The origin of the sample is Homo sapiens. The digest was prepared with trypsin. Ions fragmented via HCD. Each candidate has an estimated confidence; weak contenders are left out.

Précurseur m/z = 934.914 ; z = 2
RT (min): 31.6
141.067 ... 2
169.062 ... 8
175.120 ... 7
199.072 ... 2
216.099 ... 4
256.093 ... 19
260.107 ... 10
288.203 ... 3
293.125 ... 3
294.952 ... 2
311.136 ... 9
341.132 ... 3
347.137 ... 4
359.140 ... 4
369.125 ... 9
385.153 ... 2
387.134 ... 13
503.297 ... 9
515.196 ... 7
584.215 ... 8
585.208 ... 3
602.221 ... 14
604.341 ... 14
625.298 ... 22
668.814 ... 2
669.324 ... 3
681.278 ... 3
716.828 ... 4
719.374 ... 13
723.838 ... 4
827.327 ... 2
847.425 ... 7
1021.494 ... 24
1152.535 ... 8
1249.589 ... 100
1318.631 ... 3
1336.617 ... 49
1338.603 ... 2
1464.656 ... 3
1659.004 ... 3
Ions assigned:
169.062	b2-H2O
175.120	y1
216.099	int. QS
256.093	b3-H2O
260.107	int. MQ
288.203	y2
347.137	int. SMQ
387.134	b4-H2O
503.297	y4
515.196	b5-H2O
602.221	b6-H2O
604.341	y5
625.298	y11²⁺
668.814	y12²⁺
719.374	y6
723.838	y13-H2O²⁺
847.425	y7
1021.494	y9
1152.535	y10
1249.589	y11
1336.617	y12
Call: (ac)-SGSMQSPMSSQDTSQLR
Assignment confidence: very high
Runners-up: n/a
Elemental formula: C72H121N23O31S2; Cleavages seen: 10 of 16; Precursor neutral mass: 1867.813 Da